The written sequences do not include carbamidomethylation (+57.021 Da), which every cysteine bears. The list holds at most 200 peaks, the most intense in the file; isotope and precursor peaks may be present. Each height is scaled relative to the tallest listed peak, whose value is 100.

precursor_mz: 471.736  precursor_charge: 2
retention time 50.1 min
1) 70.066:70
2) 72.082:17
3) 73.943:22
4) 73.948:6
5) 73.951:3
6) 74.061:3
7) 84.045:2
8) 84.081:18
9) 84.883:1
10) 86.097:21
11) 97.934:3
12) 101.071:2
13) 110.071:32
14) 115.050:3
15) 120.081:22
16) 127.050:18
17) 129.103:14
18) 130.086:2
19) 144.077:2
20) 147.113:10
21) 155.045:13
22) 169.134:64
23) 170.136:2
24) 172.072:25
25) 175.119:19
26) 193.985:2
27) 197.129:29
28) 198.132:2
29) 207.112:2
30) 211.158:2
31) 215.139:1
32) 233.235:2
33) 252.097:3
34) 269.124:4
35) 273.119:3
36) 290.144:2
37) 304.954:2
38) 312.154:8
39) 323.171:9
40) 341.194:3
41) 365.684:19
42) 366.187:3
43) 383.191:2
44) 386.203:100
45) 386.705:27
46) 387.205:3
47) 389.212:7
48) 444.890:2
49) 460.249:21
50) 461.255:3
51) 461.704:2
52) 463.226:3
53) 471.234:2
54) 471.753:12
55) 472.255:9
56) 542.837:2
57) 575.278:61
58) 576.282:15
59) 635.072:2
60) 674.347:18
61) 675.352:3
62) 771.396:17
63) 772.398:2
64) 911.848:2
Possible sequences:
1. GNPVDAVDR (99%)
PTMs: none | Elemental formula: C38H63N13O15 | Calculated mass: 941.4567 Da | Bond coverage: 7 of 8 | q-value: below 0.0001 | Protein: Phospholipase A2-like central domain-containing protein (NEMVEDRAFT_v1g105508, A7S5K1) | Location: 48-56 | Taxon: Nematostella vectensis | Measured neutral mass: 941.457 Da | Order taken from the database: G1-N2
Peaks accounted for: Imm-P at 70.07; Imm-V at 72.08; a2 at 144.08; b2-NH3 at 155.05; internal PV-CO at 169.13; internal PV-CO 13C at 170.14; b2 at 172.07; y1 at 175.12; internal PV at 197.13; internal PV 13C at 198.13; b3-NH3 at 252.10; b3 at 269.12; y2-NH3 at 273.12; y2 at 290.14; internal PVD at 312.15; internal PVDA at 383.19; y7(2+) at 386.20; y7(2+) 13C at 386.71; y7(2+) 13C2 at 387.21; y3 at 389.21; y4 at 460.25; y4 13C at 461.26; precursor-NH3(2+) at 463.23; y5 at 575.28; y5 13C at 576.28; y6 at 674.35; y6 13C at 675.35; y7 at 771.40; y7 13C at 772.40

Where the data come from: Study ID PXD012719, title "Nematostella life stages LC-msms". Sample origin: Nematostella vectensis. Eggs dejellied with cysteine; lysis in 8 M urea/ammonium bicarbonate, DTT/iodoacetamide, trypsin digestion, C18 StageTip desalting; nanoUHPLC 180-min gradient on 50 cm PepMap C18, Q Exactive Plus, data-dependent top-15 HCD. Enzyme used for proteolysis: trypsin. Fragmentation | HCD.